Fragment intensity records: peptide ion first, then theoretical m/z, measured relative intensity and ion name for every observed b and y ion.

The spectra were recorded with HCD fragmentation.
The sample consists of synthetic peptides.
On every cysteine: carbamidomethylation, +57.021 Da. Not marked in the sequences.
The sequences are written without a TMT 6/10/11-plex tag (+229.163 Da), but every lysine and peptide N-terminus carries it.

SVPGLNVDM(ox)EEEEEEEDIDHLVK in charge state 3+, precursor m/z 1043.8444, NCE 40
317.202 <73> b1, 363.247 <9> y4++
376.276 <81> y1, 416.271 <100> b2
420.761 <3> y5++, 475.344 <77> y2
513.323 <4> b3, 570.345 <36> b4
588.428 <47> y3, 663.859 <2> y9++
683.429 <29> b5, 725.487 <42> y4
797.472 <46> b6, 840.514 <17> y5
896.540 <14> b7, 953.598 <8> y6
1011.567 <20> b8, 1068.625 <6> y7
1158.603 <2> b9, 1197.668 <6> y8
1287.645 <2> b10, 1326.710 <5> y9
1455.753 <4> y10, 1584.795 <2> y11

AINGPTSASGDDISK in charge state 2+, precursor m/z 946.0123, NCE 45
301.207 <100> b1, 376.276 <18> y1
414.291 <29> b2, 463.308 <22> y2
528.334 <25> b3, 576.392 <12> y3
585.356 <12> b4, 682.409 <1> b5
691.419 <6> y4, 783.456 <3> b6
806.446 <1> y5, 863.467 <2> y6
870.488 <3> b7, 950.499 <3> y7
1021.536 <1> y8

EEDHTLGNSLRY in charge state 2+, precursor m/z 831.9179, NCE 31
359.213 <13> b1, 603.282 <93> b3
606.788 <7> b9++, 709.363 <13> y6
740.341 <13> b4, 741.381 <27> b11++
822.447 <20> y7, 841.389 <13> b5
923.495 <13> y8, 954.473 <7> b6
1060.553 <100> y9, 1175.580 <13> y10
1304.623 <13> y11

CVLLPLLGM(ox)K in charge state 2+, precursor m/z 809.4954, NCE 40
376.276 <22> y1, 390.201 <60> b1
452.280 <2> y6++, 489.269 <59> b2
523.311 <2> y2, 580.333 <7> y3
602.353 <100> b3, 693.417 <4> y4
715.437 <73> b4, 806.501 <1> y5
812.490 <2> b5, 903.553 <11> y6
925.574 <7> b6, 1016.638 <2> y7
1038.658 <4> b7, 1095.680 <1> b8
1129.722 <1> y8

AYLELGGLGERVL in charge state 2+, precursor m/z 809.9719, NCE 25
301.207 <41> b1, 387.271 <26> y3
464.271 <22> b2, 573.336 <12> y5
577.355 <21> b3, 694.890 <71> b11++
706.397 <57> b4, 743.441 <14> y7
744.425 <100> b12++, 800.462 <61> y8
819.481 <41> b5, 876.503 <19> b6
913.547 <53> y9, 933.524 <18> b7
1042.589 <20> y10, 1046.608 <19> b8
1155.673 <20> y11, 1232.672 <19> b10
1318.737 <27> y12

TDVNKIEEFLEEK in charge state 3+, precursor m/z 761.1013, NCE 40
331.218 <21> b1, 376.276 <61> y1
446.245 <100> b2, 505.318 <49> y2
508.811 <45> b5++, 545.313 <20> b3
565.353 <21> b6++, 629.874 <44> b7++
633.345 <2> y8++, 634.361 <42> y3
659.356 <23> b4, 694.395 <63> b8++
747.445 <30> y4, 767.930 <31> b9++
811.974 <5> y9++, 824.472 <14> b10++
868.995 <9> y10++, 888.993 <15> b11++
894.513 <27> y5, 918.530 <10> y11++
953.514 <7> b12++, 976.043 <6> y12++
1016.614 <7> b5, 1023.556 <18> y6
1129.698 <4> b6, 1152.599 <22> y7
1258.741 <5> b7, 1265.683 <12> y8
1387.783 <5> b8, 1534.852 <2> b9
1776.978 <2> b11

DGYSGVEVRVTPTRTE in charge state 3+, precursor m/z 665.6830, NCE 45
148.060 <23> y1, 249.108 <18> y2
302.158 <3> y5++, 345.197 <68> b1
402.219 <34> b2, 405.209 <9> y3
480.267 <4> y8++, 506.257 <6> y4
529.801 <40> y9++, 565.282 <35> b3
594.323 <2> y10++, 596.812 <21> b9++
603.310 <41> y5, 643.857 <3> y11++
646.346 <4> b10++, 652.314 <27> b4
672.367 <2> y12++, 696.870 <9> b11++
704.357 <24> y6, 709.335 <100> b5
715.884 <3> y13++, 795.920 <6> b13++
797.415 <3> y14++, 803.426 <24> y7
808.404 <36> b6, 825.926 <17> y15++
937.446 <32> b7, 1036.515 <4> b8

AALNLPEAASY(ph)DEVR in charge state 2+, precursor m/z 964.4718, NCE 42
175.119 <51> y1, 274.187 <43> y2
301.207 <70> b1, 372.244 <81> b2
403.230 <43> y3, 485.328 <52> b3
518.257 <5> y4, 599.371 <100> b4
712.456 <31> b5, 761.287 <2> y5
848.319 <4> y6, 919.356 <5> y7
938.551 <7> b7, 990.393 <12> y8
1009.588 <4> b8, 1080.625 <3> b9
1216.488 <16> y10, 1329.572 <2> y11
1443.615 <2> y12

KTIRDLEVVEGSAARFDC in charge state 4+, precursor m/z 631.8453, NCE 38
179.048 <20> y1, 294.075 <3> y2
294.218 <2> b1++, 319.892 <2> b4+++
344.742 <1> b2++, 358.234 <14> b5+++
370.163 <2> y6++, 395.929 <3> b6+++
401.284 <2> b3++, 438.943 <77> b7+++
441.144 <3> y3, 471.966 <34> b8+++
479.334 <2> b4++, 504.989 <21> b9+++
536.848 <10> b5++, 548.003 <22> b10+++
567.010 <9> b11+++, 587.428 <1> b1
593.390 <5> b6++, 596.021 <3> b12+++
597.245 <5> y4, 657.911 <100> b7++
668.282 <20> y5, 695.412 <2> b15+++
707.445 <54> b8++, 739.319 <17> y6
756.979 <16> b9++, 782.778 <2> b17+++
821.501 <7> b10++, 826.351 <12> y7
850.011 <5> b11++, 883.373 <37> y8
893.527 <2> b12++, 1012.415 <24> y9
1111.484 <6> y10, 1210.552 <1> y11
1314.815 <1> b7

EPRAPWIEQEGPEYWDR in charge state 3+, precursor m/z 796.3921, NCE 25
175.119 <100> y1, 290.146 <5> y2
306.687 <18> b3++, 342.206 <13> b4++
359.213 <73> b1, 433.196 <6> y6++
476.225 <8> y3, 483.772 <18> b6++
540.314 <19> b7++, 604.835 <53> b8++
639.289 <30> y4, 668.864 <35> b9++
733.385 <97> b10++, 761.896 <44> b11++
865.384 <14> y6, 874.944 <78> b13++
922.405 <51> y7, 956.476 <29> b14++
1014.982 <72> y16++, 1049.515 <8> b15++
1051.448 <12> y8, 1107.029 <62> b16++
1179.506 <9> y9

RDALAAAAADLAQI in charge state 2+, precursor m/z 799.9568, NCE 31
260.160 <9> y2, 331.198 <3> y3
444.282 <1> y4, 449.769 <4> b7++
485.288 <6> b8++, 501.298 <4> b2
520.806 <8> b9++, 578.320 <100> b10++
634.862 <40> b11++, 670.380 <43> b12++
685.419 <2> b4, 734.409 <43> b13++
756.457 <3> b5, 827.494 <2> b6
898.531 <3> b7, 969.568 <3> b8
1040.605 <3> b9, 1155.632 <8> b10
1268.716 <3> b11, 1339.753 <6> b12